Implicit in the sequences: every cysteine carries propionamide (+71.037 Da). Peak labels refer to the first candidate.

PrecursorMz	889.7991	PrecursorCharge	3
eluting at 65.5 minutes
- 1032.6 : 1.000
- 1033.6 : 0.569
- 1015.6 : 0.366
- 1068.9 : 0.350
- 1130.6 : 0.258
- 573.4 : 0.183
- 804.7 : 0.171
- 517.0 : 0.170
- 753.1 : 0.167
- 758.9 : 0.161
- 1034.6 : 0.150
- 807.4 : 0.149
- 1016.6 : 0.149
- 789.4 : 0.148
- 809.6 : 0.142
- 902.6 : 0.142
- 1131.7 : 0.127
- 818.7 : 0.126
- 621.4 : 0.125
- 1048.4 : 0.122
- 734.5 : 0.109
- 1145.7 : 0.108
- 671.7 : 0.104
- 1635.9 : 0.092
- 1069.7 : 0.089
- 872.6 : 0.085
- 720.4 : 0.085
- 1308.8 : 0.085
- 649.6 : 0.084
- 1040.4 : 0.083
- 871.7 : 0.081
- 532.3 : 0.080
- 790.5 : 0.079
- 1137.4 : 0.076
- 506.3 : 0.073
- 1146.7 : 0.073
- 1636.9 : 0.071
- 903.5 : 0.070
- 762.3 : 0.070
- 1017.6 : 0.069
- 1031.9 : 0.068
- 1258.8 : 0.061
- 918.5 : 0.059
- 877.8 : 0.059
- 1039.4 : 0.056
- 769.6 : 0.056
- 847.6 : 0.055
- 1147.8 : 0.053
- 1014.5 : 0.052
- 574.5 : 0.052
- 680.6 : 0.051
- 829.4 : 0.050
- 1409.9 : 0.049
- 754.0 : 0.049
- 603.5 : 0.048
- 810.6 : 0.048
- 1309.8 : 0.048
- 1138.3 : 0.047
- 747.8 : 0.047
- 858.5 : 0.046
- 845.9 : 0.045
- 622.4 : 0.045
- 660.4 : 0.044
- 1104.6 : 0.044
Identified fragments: y10++ = 517.0, b5+ = 532.3, y6+ = 573.4, y6+ M+1 = 574.5, b7+ = 660.4, b13-H2O++ = 671.7, b13++ = 680.6, y7+ = 720.4, y14++ = 769.6, b8+ = 789.4, y8+ = 807.4, b15-H2O++ = 809.6, b15++ = 818.7, b9+ = 902.6, b9+ M+1 = 903.5, y9-NH3+ = 918.5, y10-H2O+ = 1014.5, b10+ = 1015.6, b10+ M+1 = 1016.6, y10+ = 1032.6, y10+ M+1 = 1033.6, y19++ = 1040.4, b19++ = 1048.4, y20++ = 1068.9, b11+ = 1130.6, b11+ M+1 = 1131.7, y21++ = 1137.4, y11+ = 1145.7, y11+ M+1 = 1146.7, b12+ = 1258.8, y12+ = 1308.8, y12+ M+1 = 1309.8, y13+ = 1409.9, b15+ = 1635.9, b15+ M+1 = 1636.9
What it could be:
- (-17.03)-QGIIHGAELLDKTYLPQSFPSGQGK (confident)
Mods: cyclisation to pyroglutamate on the N-terminus
Mass error: +1.9 ppm
Cleavages seen: 15 of 24
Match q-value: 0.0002
Order not shown by the fragments: Q1-I4, P16-Q17, P20-K25

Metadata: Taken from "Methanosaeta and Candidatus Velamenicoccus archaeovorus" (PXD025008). Conditions of this sample: run type: fraction series; organism: Methanosaeta and Candidatus Velamenicoccus archaeovorus (enrichment culture); material: cells; medium: methanogenic medium with limonene as carbon source; extract: 10 000 S pellet (10kS cells); fraction: gel slice 02. Protease used: trypsin. Peptides were fragmented with CID and the spectra were recorded on LTQ Orbitrap Velos. Fragment masses are of low resolution, good to about 0.5 m/z.